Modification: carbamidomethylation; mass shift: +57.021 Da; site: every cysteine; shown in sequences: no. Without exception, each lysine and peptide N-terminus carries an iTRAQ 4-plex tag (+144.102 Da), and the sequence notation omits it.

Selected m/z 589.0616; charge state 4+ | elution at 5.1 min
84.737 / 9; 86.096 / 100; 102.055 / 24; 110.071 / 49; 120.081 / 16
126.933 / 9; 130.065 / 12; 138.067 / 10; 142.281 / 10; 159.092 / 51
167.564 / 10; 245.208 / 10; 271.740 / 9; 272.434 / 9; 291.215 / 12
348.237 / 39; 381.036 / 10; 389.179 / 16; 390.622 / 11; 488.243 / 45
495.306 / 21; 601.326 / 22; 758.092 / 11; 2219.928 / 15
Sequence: EDVIWELLNHAQEHFGK (90%)
Formula: C102[13C]6H161N27[15N]2O30 | Theoretical neutral mass: 2352.2106 Da | Mass error: +2.8 ppm | Matched intensity: 70% | Bonds covered: 5 of 16 | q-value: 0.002 | Observed mass: 2352.217 Da | Order not shown by the fragments: E1-D2, I4-H14
Fragment ions:
Imm-L/I 86.096
Imm-E 102.055
Imm-H 110.071
Imm-F 120.081
Imm-W 159.092
y1 291.215
y2 348.237
b2 389.179
b3 488.243
y3 495.306

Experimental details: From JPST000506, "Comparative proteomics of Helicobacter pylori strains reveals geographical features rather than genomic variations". Recorded for this sample: organism: Helicobacter pylori. The peptides result from digestion with trypsin.